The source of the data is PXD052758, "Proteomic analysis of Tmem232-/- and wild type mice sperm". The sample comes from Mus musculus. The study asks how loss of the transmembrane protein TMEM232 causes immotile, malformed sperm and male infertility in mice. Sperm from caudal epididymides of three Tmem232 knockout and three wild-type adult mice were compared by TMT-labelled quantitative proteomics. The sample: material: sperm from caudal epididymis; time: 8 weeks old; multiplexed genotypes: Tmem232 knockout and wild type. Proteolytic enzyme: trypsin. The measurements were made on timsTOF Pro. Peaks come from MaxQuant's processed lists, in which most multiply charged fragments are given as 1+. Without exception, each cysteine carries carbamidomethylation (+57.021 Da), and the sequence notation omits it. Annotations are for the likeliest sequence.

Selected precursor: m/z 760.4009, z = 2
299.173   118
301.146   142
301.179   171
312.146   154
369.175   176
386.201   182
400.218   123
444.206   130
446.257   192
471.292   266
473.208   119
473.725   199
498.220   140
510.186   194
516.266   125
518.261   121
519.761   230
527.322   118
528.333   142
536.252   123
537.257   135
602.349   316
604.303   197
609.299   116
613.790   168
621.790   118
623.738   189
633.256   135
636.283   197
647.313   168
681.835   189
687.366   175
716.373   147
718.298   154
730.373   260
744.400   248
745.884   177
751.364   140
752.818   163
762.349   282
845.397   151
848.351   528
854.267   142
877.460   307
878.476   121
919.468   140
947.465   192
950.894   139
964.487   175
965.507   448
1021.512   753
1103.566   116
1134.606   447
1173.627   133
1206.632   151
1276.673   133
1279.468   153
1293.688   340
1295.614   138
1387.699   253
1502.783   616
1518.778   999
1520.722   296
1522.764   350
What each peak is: 602.349 is y6; 877.460 is y9 +SST; 964.487 is y10 +S; 1021.512 is y11 +G; 1134.606 is y12 +L; 386.201 is b4; 730.373 is b8; 527.322 is y5-H2O; 947.465 is y10-NH3; 687.366 is y15-H2O^2; 369.175 is b4-NH3
What it could be:
1. QVSALGSSSTGPTSLK [probable, 90%]
Calculated mass: 1518.7890 Da
Precursor mass error: -1.1 ppm
Explained intensity: 22%
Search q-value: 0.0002
Protein match: Dynein regulatory complex subunit 5 (Tcte1, A6H639)
Location: 24-39
Protein's organism: Mus musculus
Neutral mass: 1518.787 Da